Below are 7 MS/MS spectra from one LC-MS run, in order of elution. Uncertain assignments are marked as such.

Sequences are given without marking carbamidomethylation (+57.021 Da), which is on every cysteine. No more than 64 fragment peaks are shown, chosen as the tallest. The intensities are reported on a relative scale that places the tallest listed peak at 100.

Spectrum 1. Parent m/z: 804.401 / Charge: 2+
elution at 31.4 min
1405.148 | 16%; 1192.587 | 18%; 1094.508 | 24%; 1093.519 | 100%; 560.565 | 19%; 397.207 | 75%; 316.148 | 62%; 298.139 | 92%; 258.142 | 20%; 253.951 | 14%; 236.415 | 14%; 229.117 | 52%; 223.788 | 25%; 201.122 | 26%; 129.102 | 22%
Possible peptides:
#1 DLSVVPTHGAMQHSK selected as M+1	probable
Ion assignments: 1093.519 (y10), 1192.587 (y11), 229.117 (b2), 316.148 (b3), 129.102 (y1-H2O), 298.139 (b3-H2O), 397.207 (b4-H2O), 201.122 (a2)

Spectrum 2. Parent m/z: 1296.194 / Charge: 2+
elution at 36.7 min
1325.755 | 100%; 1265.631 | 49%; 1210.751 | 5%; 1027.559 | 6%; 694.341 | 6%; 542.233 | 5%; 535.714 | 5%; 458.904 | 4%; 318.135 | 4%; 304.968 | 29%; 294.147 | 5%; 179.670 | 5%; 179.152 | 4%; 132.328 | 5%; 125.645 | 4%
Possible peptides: none found

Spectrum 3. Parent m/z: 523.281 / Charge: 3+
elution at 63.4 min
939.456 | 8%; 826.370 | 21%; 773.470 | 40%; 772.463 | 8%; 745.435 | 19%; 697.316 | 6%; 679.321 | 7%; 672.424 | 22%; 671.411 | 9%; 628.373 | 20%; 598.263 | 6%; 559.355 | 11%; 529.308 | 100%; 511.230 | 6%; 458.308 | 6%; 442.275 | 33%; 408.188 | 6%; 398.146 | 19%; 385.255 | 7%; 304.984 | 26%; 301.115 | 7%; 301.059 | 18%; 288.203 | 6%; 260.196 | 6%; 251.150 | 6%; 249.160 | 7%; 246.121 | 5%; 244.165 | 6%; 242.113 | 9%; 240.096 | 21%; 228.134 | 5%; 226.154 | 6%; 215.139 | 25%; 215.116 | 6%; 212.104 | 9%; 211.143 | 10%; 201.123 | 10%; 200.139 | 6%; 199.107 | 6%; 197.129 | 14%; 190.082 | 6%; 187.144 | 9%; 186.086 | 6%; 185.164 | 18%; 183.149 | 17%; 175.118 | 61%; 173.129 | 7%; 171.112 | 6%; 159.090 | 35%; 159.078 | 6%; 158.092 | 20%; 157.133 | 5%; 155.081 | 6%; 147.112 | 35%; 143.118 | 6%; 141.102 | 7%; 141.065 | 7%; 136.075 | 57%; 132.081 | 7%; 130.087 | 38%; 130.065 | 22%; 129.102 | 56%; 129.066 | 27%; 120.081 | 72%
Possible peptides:
#1 MEHLSVELVSGPLR selected as M+1	secure
Ion assignments: 175.118 (y1), 288.203 (y2), 385.255 (y3), 442.275 (y4), 529.308 (y5), 628.373 (y6), 398.146 (b3), 511.230 (b4), 598.263 (b5), 826.370 (b7), 939.456 (b8), 158.092 (y1-NH3), 679.321 (b6-H2O), 242.113 (int(SGP))

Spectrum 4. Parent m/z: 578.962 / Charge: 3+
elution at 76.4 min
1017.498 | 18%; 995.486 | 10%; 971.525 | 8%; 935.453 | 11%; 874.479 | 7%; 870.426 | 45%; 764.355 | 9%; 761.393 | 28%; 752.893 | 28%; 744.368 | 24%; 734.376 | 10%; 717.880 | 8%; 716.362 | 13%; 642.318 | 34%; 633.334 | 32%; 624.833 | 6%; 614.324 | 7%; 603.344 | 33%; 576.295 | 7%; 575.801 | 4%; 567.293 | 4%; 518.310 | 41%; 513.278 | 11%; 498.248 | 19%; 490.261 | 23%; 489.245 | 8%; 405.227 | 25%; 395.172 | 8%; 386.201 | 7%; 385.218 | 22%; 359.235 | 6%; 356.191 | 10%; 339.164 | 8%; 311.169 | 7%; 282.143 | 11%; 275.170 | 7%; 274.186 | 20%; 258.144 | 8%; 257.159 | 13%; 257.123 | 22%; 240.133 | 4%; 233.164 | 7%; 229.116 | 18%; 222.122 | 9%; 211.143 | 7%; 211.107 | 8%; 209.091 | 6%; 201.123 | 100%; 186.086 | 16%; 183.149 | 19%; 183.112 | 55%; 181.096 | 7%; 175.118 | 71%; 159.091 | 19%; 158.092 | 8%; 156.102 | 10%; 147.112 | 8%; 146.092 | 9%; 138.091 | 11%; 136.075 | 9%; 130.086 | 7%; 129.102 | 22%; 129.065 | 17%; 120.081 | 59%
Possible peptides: unidentified

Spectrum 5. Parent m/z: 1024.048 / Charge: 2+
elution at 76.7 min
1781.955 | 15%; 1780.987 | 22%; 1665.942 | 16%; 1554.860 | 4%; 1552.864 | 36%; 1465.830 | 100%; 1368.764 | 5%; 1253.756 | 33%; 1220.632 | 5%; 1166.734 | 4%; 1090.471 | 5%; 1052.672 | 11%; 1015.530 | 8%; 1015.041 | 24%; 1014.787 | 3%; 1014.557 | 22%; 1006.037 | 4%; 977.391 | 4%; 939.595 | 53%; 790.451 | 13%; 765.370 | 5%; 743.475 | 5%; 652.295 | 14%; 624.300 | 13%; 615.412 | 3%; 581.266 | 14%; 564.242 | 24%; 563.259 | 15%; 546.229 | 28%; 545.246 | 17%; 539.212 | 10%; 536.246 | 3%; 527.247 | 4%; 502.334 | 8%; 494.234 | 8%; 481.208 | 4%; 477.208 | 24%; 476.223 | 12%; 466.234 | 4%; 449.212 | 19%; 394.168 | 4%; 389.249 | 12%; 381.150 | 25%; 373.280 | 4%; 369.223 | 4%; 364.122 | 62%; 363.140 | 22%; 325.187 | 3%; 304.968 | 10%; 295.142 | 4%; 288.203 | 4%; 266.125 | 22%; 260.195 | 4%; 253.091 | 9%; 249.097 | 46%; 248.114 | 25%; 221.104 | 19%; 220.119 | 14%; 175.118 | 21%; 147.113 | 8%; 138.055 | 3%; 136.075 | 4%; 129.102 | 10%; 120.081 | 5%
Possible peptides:
#1 QHDLSPDSNLPVQLLTIR selected as M+1	secure
Ion assignments: 175.118 (y1), 288.203 (y2), 389.249 (y3), 502.334 (y4), 615.412 (y5), 743.475 (y6), 939.595 (y8), 1052.672 (y9), 1166.734 (y10), 1253.756 (y11), 1368.764 (y12), 1465.830 (y13), 1552.864 (y14), 1665.942 (y15), 1780.987 (y16), 266.125 (b2), 381.150 (b3), 494.234 (b4), 581.266 (b5), 248.114 (b2-H2O), 249.097 (b2-NH3), 363.140 (b3-H2O), 364.122 (b3-NH3), 476.223 (b4-H2O), 477.208 (b4-NH3), 563.259 (b5-H2O), 564.242 (b5-NH3), 977.391 (b9-NH3), 1090.471 (b10-NH3), 545.246 (b10-H2O++), 1014.557 (precursor-H2O++), 1015.041 (precursor-NH3++), 253.091 (int(HD)), 325.187 (int(NLP)), 527.247 (int(PDSNL)), 624.300 (int(PDSNLP))

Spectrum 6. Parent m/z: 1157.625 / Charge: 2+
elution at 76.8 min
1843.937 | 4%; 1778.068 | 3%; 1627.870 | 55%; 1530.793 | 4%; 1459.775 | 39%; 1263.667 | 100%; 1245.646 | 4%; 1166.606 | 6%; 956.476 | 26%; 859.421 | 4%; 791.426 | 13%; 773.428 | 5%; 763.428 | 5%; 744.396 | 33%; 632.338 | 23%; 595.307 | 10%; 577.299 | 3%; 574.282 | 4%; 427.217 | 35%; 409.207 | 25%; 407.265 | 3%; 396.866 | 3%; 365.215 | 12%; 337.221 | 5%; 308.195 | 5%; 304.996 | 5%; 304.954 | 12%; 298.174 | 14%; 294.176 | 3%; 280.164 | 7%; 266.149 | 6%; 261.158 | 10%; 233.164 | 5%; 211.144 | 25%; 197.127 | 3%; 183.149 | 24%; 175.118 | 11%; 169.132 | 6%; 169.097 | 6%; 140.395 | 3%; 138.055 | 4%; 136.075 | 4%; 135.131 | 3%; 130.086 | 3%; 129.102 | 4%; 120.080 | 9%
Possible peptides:
#1 FIPLSEPAPVPPIPN[Deamidated]EQQLAR	secure
Ion assignments: 175.118 (y1), 744.396 (y6), 859.421 (y7), 956.476 (y8), 1166.606 (y10), 1263.667 (y11), 632.338 (y11++), 1459.775 (y13), 1627.870 (y15), 1843.937 (y17), 261.158 (b2), 1245.646 (y11-H2O), 233.164 (a2), 169.097 (int(PA)), 169.132 (int(PV-CO)), 183.149 (int(IP-CO)), 197.127 (int(PV)), 211.144 (int(IP)), 266.149 (int(PAP)), 280.164 (int(PLS-H2O)), 298.174 (int(PLS)), 308.195 (int(PPI)), 365.215 (int(PAPV)), 407.265 (int(VPPI)), 427.217 (int(PLSE)), 595.307 (int(PLSEPA)), 120.080 (imm. F)

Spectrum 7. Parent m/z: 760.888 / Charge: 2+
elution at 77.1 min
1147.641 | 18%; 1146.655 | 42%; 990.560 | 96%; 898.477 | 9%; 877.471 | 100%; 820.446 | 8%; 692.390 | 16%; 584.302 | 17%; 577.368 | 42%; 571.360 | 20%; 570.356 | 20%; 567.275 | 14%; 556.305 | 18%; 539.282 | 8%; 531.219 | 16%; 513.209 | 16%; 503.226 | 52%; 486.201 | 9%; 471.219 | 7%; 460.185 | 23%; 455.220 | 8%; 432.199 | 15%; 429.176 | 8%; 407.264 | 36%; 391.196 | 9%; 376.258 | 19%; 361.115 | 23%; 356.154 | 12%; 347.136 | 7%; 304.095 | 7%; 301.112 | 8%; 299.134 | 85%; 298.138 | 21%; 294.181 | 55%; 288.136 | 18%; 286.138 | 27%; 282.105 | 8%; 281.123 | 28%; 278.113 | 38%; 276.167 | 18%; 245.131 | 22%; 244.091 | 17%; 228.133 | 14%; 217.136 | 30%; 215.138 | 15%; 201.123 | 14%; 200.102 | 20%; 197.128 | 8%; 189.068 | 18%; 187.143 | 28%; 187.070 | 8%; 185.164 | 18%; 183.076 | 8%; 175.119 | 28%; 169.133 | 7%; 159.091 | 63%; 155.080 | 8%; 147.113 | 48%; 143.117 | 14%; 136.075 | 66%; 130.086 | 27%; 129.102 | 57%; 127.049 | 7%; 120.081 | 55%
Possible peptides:
#1 AN[Deamidated]GMGVIGQDGLLFK	secure
Ion assignments: 147.113 (y1), 294.181 (y2), 407.264 (y3), 577.368 (y5), 692.390 (y6), 820.446 (y7), 877.471 (y8), 990.560 (y9), 1146.655 (y11), 187.070 (b2), 244.091 (b3), 531.219 (b6), 129.102 (y1-H2O), 130.086 (y1-NH3), 276.167 (y2-H2O), 513.209 (b6-H2O), 503.226 (a6), 286.138 (int(DGL)), 288.136 (int(MGV)), 301.112 (int(GQD)), 304.095 (int(N[Deamidated]GM)), 361.115 (int(N[Deamidated]GMG)), 120.081 (imm. F)

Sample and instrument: Species: Mus musculus. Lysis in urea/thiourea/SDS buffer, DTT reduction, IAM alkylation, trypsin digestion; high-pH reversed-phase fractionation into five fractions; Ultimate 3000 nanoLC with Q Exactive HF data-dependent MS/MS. Experimental condition: material: male germ cells; fraction: fraction 3. Protease used: trypsin. Fragmentation: HCD; instrument: Q Exactive HF.